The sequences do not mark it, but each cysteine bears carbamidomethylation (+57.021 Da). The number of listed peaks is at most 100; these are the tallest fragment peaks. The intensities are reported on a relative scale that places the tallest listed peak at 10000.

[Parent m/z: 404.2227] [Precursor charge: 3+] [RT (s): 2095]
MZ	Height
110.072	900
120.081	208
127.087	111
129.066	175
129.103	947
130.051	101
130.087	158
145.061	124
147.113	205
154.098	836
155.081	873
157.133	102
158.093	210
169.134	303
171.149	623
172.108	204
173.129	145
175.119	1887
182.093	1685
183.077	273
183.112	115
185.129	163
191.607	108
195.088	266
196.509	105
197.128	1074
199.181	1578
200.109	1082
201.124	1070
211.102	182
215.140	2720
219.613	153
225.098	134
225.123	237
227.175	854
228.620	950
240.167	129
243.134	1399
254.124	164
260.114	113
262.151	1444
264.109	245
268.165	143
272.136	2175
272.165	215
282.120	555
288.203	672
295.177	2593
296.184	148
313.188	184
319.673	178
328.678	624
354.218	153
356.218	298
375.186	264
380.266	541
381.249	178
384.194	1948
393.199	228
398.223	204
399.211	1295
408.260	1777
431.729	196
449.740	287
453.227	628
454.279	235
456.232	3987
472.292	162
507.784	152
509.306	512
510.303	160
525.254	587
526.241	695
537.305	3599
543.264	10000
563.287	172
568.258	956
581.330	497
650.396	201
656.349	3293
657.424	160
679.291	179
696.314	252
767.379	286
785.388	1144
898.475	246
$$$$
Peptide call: QALLEISGHSR
Reliability: 99%
Also possible: none
Modifications: none; Formula: C51H87N17O17; Calculated mass: 1209.6466 Da; Error: -0.3 ppm; Explained intensity: 80%; Taxon: Homo sapiens; Measured neutral mass: 1209.646 Da; Residues the ladder does not order: Q1-L3
Peak identities: H immonium 110.072, int. SG 145.061, int. AL-CO 157.133, y1-NH3 158.093, a2 172.108, int. IS-CO 173.129, y1 175.119, b2-H2O 182.093, b2-NH3 183.077, int. IS-H2O 183.112, int. AL 185.129, int. GH 195.088, int. LL-CO 199.181, y3^2 200.109, int. IS 201.124, int. LE-CO 215.140, y4-H2O^2 219.613, int. HS 225.098, int. LE-H2O 225.123, int. LL 227.175, y4^2 228.620, int. LE 243.134, y2 262.151, int. SGH-H2O 264.109, y5^2 272.136, int. SGH 282.120, b3-H2O 295.177, b3 313.188, y6-H2O^2 319.673, y6^2 328.678, int. LLE 356.218, y7-H2O^2 384.194, y7^2 393.199, precursor-H2O^3 398.223, y3 399.211, b4-H2O 408.260, y8^2 449.740, y4 456.232, y5-H2O 525.254, y5-NH3 526.241, b5-H2O 537.305, y5 543.264, y6 656.349, y7-H2O 767.379, y7 785.388, y8 898.475

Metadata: Species: Homo sapiens. For these spectra the fragmentation method was HCD.